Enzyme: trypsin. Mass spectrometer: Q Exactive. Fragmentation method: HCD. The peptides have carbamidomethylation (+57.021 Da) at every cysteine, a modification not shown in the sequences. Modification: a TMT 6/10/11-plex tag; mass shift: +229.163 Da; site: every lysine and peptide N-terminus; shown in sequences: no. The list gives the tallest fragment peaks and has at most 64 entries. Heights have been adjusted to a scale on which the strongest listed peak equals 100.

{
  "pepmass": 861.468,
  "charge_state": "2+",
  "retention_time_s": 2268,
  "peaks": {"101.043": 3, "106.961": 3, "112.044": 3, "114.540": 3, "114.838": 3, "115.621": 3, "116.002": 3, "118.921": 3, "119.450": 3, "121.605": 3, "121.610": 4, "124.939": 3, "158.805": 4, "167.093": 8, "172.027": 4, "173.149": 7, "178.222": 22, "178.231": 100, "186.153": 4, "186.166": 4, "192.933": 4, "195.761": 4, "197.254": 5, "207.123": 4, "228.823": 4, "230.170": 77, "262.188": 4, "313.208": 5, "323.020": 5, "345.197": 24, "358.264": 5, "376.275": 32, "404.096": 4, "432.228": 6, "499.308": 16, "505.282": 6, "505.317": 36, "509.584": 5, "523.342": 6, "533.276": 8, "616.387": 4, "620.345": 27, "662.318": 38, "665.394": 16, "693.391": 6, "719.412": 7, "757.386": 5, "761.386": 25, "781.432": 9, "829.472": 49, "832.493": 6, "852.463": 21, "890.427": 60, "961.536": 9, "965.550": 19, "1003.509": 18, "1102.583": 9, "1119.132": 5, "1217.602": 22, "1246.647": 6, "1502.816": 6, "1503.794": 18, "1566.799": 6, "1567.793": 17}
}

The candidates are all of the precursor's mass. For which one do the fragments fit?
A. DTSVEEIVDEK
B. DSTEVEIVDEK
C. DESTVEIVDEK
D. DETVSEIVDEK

B.

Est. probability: 99%
Peak identities:
ion	m/z
cleaved tag	230.170
b1	345.197
y1-H2O	358.264
y1	376.275
b2	432.228
a3	505.282
y2	505.317
b3	533.276
y3	620.345
b4	662.318
y4	719.412
b5	761.386
y5	832.493
precursor-H2O++	852.463
b6	890.427
y6	961.536
b7	1003.509
b8	1102.583
b9	1217.602